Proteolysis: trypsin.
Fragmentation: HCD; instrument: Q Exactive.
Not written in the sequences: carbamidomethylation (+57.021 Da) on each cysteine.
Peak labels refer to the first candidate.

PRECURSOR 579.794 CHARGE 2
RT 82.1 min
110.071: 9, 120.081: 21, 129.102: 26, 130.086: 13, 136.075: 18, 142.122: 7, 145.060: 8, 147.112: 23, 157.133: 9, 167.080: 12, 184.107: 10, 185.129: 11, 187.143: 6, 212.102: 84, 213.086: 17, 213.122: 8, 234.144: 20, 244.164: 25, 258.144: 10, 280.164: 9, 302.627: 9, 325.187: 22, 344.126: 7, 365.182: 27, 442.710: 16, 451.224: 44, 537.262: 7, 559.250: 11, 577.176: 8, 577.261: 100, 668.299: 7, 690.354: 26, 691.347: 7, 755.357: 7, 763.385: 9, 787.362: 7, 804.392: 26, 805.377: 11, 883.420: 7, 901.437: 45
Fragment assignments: 147.112 (y1 +K), 234.144 (y2 +S), 365.182 (y3 +M), 577.261 (y5 +PD), 804.392 (y7 +NL), 901.437 (y8 +P), 451.224 (y8^2), 145.060 (b2 +SG), 258.144 (b3 +L), 129.102 (y1-18), 130.086 (y1-17), 559.250 (y5-18), 787.362 (y7-17), 442.710 (y8-17^2), 184.107 (int(PN-28)), 212.102 (int(PN)), 213.086 (int(PD)), 325.187 (int(LPN)), 344.126 (int(PDM)), 537.262 (int(PNLPD))
Candidate peptides:
- SGLPNLPDMSK (almost certain)
Modified residues: none | Formula: C49H83N13O17S | Measured neutral mass: 1157.573 Da